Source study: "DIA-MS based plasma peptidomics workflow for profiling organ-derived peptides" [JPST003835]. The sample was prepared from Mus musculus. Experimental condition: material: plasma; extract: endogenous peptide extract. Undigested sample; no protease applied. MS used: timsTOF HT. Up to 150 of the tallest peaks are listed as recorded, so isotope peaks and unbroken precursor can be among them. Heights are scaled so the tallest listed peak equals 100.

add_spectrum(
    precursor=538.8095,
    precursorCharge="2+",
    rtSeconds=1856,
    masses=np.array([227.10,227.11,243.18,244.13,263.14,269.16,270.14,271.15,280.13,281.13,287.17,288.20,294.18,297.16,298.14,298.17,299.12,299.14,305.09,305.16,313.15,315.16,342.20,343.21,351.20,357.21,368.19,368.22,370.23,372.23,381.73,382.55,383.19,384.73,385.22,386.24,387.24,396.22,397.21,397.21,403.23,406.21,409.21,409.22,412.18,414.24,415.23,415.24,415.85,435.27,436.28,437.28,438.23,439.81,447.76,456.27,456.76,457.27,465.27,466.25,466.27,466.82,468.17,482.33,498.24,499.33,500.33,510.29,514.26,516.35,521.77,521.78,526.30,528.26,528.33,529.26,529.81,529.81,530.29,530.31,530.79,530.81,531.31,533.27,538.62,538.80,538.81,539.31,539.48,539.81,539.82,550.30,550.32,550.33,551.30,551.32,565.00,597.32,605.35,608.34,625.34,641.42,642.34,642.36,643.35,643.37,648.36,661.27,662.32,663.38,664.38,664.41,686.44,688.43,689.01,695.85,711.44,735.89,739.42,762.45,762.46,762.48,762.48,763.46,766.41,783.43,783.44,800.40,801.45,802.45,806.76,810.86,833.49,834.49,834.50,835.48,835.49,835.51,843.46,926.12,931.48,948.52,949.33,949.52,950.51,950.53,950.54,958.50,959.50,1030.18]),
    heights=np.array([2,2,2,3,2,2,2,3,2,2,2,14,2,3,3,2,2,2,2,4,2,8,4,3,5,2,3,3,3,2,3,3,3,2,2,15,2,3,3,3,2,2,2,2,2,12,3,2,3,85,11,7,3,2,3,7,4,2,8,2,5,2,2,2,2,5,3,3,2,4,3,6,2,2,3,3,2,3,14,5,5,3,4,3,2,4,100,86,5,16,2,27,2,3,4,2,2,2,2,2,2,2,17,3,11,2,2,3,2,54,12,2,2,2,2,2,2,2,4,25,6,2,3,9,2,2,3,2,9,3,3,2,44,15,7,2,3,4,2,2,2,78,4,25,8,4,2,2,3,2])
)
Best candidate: KDAVLDLRF - 99%
Modified residues: none | Elemental formula: C49H81N13O14 | Calculated mass: 1075.6026 Da | Error: +1.7 ppm | Backbone bonds with an ion: 7 of 8 | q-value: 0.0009 | From protein: Tapasin (Tapbp, Q9R233) | Protein positions: 177-185 | Taxon: Mus musculus | Measured neutral mass: 1075.604 Da | Residues the ladder does not order: L7-R8
Labelled peaks: {"435.27": "y3", "550.30": "y4", "663.38": "y5", "762.45": "y6", "381.73": "y6²⁺", "833.49": "y7", "948.52": "y8", "244.13": "b2", "315.16": "b3", "414.24": "b4", "642.34": "b6", "456.27": "b8²⁺", "305.16": "y2-NH3", "533.27": "y4-NH3", "931.48": "y8-NH3", "466.25": "y8-NH3²⁺", "227.10": "b2-NH3", "297.16": "b3-H2O", "298.14": "b3-NH3", "396.22": "b4-H2O", "397.21": "b4-NH3", "510.29": "b5-NH3", "447.76": "b8-NH3²⁺", "287.17": "a3", "386.24": "a4", "529.81": "prec-H2O²⁺", "530.29": "prec-NH3²⁺", "538.81": "prec²⁺", "342.20": "internal-LDL", "387.24": "a4 13C", "436.28": "y3 13C", "437.28": "y3 13C2", "530.79": "prec-NH3²⁺ 13C", "539.31": "prec²⁺ 13C", "539.81": "prec²⁺ 13C2", "551.30": "y4 13C", "643.35": "b6 13C", "834.49": "y7 13C", "835.49": "y7 13C2", "949.52": "y8 13C", "950.53": "y8 13C2"}